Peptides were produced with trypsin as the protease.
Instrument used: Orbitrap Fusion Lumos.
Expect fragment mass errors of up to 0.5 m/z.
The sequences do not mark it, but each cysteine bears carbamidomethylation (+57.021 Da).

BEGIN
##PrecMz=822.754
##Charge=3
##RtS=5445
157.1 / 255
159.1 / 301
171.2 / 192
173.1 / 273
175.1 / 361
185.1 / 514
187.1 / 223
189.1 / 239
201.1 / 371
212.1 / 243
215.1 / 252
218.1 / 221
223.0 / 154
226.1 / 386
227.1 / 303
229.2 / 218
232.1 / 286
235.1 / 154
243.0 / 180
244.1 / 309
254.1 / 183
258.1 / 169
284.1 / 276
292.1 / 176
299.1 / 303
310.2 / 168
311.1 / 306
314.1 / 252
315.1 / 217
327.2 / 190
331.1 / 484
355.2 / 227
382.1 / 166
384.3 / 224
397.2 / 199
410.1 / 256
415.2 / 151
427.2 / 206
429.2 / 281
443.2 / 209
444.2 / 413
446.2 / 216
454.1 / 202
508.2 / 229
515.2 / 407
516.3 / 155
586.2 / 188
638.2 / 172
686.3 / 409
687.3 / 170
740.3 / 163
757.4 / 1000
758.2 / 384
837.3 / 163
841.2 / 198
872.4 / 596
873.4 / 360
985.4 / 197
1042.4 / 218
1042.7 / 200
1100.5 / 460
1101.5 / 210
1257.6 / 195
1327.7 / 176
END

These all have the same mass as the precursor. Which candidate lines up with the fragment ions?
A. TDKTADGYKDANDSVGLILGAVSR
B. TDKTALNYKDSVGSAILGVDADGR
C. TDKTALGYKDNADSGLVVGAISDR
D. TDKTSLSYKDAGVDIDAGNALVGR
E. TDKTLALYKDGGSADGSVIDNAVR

Answer: D (TDKTSLSYKDAGVDIDAGNALVGR). Totals of matched b and y ions: 6 for A, 5 for B, 5 for C, 16 for D and 7 for E.

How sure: 99%
Fragment annotation:
  157.1 y1-H2O
  173.1 b3^2
  175.1 y1
  189.1 a2
  215.1 y2-NH3
  232.1 y2
  258.1 y5^2 or b5-H2O^2
  314.1 y3-NH3
  331.1 y3
  427.2 y4-NH3
  429.2 b4-NH3
  444.2 y4
  446.2 b4
  515.2 y5
  516.3 y5+i
  686.3 y7
  687.3 y7+i
  757.4 y8
  872.4 y9
  873.4 y9+i
  985.4 y10
  1100.5 y11
  1101.5 y11+i
  1327.7 y14